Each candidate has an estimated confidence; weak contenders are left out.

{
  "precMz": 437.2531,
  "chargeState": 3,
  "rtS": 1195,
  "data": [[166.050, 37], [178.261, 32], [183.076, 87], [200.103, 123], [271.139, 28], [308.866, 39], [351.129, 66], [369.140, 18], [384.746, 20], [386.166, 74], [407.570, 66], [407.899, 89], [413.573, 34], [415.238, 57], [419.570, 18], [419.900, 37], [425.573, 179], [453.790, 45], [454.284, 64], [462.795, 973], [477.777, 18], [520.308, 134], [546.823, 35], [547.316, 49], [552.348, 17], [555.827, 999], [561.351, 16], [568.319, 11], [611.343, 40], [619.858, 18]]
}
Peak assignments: y7 2+ 462.795; y8 2+ +D 520.308; y9 2+ +A 555.827; y10 2+ +Q 619.858; y10 3+ 413.573; b2 +AQ 200.103; b3 +A 271.139; b4 +D 386.166; b10 2+ 568.319; y7-NH3 2+ 454.284; y9-H2O 2+ 546.823; y9-NH3 2+ 547.316; y10-NH3 2+ 611.343; b2-NH3 183.076; b4-NH3 369.140
Proposed peptides:
  AQADPLVRRQR 99%
Modified residues: none | Precursor mass error: +0.0 ppm | Share of listed intensity explained: 79% | Backbone bonds with an ion: 5 of 10 | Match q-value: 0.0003 | Protein match: Caprin-1 (CAPRIN1, Q14444) | Order not shown by the fragments: P5-Q10

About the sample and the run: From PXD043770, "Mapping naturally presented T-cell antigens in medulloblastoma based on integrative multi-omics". The sample was taken from Homo sapiens. Conditions of this sample: material: brain tumor tissue; clinical group: medulloblastoma; extract: HLA class I immunoprecipitation (W6/32). No digest: the peptides were measured without adding a protease. Setup: Orbitrap Fusion Lumos, CID.